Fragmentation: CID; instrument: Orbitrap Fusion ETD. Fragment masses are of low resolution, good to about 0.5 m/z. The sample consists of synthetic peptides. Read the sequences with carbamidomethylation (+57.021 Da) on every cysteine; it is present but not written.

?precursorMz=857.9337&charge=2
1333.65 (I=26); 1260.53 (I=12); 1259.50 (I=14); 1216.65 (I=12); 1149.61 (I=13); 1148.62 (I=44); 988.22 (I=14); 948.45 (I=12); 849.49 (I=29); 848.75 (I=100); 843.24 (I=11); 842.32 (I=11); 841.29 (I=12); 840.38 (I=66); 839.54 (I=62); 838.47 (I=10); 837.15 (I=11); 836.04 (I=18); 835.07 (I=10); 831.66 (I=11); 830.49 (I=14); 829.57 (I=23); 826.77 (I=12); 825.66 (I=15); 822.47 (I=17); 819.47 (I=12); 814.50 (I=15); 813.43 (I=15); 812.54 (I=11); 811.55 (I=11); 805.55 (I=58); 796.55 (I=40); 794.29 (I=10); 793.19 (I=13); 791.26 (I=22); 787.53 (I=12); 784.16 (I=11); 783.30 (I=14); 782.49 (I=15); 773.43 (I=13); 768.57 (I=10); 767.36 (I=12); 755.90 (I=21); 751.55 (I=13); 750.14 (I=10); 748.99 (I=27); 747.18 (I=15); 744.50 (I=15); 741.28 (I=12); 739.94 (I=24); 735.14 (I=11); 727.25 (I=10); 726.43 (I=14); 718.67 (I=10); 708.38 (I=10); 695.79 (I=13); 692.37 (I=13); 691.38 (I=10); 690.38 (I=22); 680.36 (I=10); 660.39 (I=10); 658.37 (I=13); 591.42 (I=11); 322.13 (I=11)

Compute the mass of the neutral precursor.
1713.853 Da. Working: subtract the proton mass 1.00728 from the m/z, then multiply by 2.

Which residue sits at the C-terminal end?
S, that is, serine.

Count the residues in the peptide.
The peptide is 15 residues long.

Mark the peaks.
767.36 [y7]; 829.57 [y14++]; 591.42 [b5]; 690.38 [b6 +V]; 819.47 [b7 +E]; 948.45 [b8 +E]; 1148.62 [b10 +TV]; 1333.65 [b12 +GQ]; 805.55 [b14++ +YL]; 796.55 [b14-H2O++]; 848.75 [p-H2O++]; 691.38 [b6 isotope]; 1149.61 [b10 isotope]

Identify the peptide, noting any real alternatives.
GRTYIVEETVGQYLS
Estimated confidence: 0.99

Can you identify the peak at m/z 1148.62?
The identity of the m/z 1148.62 peak is b10: the first 10 residues (GRTYIVEETV), charge 1+.